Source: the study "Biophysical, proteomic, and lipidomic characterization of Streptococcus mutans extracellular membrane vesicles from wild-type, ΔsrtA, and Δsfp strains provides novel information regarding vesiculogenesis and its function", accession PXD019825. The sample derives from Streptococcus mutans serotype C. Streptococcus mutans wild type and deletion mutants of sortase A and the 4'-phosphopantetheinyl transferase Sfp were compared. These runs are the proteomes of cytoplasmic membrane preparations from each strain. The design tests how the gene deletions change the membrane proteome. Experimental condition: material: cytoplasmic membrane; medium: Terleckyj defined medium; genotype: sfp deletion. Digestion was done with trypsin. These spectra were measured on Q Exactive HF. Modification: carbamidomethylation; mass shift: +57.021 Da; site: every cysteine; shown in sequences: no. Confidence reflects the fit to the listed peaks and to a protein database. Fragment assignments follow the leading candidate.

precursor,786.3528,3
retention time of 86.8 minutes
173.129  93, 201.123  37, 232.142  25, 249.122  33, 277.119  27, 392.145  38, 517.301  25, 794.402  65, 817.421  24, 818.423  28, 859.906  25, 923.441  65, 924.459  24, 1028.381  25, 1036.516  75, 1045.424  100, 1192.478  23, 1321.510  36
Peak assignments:
- 517.301: y4
- 794.402: y6
- 923.441: y7
- 1036.516: y8
- 201.123: b2
- 1045.424: b9
- 1192.478: b10
- 1321.510: b11
- 1028.381: b9-NH3
- 173.129: a2
- 249.122: internal FE-CO
- 277.119: internal FE
Best candidate: SIEDHFDSNFELEYNLEQK
Reliability: fairly high
Modified residues: none
Chemical formula: C104H149N25O38
Calculated mass: 2356.0495 Da
Mass error: -5.5 ppm
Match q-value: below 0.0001
Organism: Streptococcus mutans
Residues the ladder does not order: S1-I2, E3-N9, Y14-N15, L16-K19